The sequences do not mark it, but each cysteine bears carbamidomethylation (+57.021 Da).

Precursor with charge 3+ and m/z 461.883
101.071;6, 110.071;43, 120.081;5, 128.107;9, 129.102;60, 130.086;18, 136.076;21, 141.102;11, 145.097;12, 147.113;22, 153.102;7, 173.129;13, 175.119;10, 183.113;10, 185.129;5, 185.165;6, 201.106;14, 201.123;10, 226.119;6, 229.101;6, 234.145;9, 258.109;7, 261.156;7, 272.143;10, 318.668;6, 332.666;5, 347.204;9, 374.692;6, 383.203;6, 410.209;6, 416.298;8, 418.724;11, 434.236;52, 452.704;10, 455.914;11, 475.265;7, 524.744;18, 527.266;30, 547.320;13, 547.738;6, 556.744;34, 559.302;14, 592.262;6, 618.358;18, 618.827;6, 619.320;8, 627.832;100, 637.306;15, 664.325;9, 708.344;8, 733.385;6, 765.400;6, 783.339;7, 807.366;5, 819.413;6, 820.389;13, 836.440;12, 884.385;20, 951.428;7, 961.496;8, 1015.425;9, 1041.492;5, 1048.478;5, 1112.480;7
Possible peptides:
1. VTAPMTDKDM(ox)MK | 55%
2. VTAPMTDKDMM(ox)K | 40%
Ion assignments (first sequence): 129.102 -> y1-H2O+ | 556.744 -> y9++ | 147.113 -> y1+ | 884.385 -> y7+ | 130.086 -> y1-NH3+ | 524.744 -> y9-CH4SO++ | 820.389 -> y7-CH4SO+ | 173.129 -> a2+ | 183.113 -> b2-H2O+ | 201.123 -> b2+ | 1015.425 -> y8+ | 951.428 -> y8-CH4SO+ | 1112.480 -> y9+ | 783.339 -> y6+ | 547.738 -> y9-H2O++ | 592.262 -> y10++ | 1048.478 -> y9-CH4SO+

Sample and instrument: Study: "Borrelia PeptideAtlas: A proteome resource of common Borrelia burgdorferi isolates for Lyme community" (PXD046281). Species of origin: Borreliella burgdorferi. Conditions of this sample: run type: fraction series; strain: B31-5A4; extract: total proteome, high pH reversed-phase fractionation; fraction: fraction 1.